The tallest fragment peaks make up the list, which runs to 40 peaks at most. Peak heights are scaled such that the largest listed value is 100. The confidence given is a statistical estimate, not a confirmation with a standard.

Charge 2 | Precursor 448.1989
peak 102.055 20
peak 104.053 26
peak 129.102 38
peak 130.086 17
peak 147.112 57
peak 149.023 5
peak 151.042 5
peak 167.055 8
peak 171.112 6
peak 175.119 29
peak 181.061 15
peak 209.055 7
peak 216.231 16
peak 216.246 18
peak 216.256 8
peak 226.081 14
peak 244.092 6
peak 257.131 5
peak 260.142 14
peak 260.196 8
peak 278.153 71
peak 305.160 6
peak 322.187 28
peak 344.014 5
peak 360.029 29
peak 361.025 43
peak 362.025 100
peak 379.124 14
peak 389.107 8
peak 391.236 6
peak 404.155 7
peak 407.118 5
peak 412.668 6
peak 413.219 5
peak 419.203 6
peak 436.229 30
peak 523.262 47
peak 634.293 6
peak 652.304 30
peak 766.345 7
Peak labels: [(102.06, "a1"), (175.12, "y1"), (226.08, "b2-18"), (244.09, "b2"), (305.16, "y2-17"), (322.19, "y2"), (419.20, "y3-17"), (436.23, "y3"), (523.26, "y4"), (634.29, "y5-18"), (652.30, "y5"), (766.35, "y6")]
Peptide candidates:
#1 ENESNFR, 0.99
Precursor error: +0.1 ppm
Observed mass: 894.383 Da
Order not shown by the fragments: none

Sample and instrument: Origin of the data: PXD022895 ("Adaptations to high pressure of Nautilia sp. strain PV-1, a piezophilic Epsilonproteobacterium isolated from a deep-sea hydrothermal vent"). Organism(s): Nautilia sp. PV-1. Recorded for this sample: strain: PV-1; material: cells; genome: NZ_CP026530. Protein cleavage by trypsin. Spectrometer: Q Exactive HF.